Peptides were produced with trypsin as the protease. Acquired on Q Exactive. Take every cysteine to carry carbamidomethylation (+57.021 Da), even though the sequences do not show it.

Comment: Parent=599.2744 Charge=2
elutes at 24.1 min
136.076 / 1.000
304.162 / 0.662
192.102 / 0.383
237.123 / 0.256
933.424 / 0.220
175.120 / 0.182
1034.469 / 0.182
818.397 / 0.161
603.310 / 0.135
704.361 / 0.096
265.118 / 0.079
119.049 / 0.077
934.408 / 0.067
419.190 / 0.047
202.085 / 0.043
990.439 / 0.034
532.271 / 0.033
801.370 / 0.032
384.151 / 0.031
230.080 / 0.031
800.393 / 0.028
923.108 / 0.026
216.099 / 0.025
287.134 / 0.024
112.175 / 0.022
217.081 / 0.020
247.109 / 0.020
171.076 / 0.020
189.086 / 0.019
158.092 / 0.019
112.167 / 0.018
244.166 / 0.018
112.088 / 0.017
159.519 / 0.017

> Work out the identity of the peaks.
y1 = 175.120 | y2 = 304.162 | y3 = 419.190 | y4 = 532.271 | y5 = 603.310 | y6 = 704.361 | y7 = 818.397 | y8 = 933.424 | y9 = 1034.469 | b2 = 265.118 | y1-NH3 = 158.092 | y2-NH3 = 287.134 | y7-H2O = 800.393 | y7-NH3 = 801.370 | b2-H2O = 247.109 | a2 = 237.123 | int. TD-CO = 189.086 | int. NT = 216.099 | int. TD = 217.081 | imm R-NH3 = 112.088 | imm Y = 136.076

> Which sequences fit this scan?
YTDNTALDER [99%]

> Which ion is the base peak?
The peak at m/z 136.076 belongs to imm Y, i.e. the immonium ion of tyrosine.

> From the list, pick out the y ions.
y1, y2, y3, y4, y5, y6, y7, y8 and y9.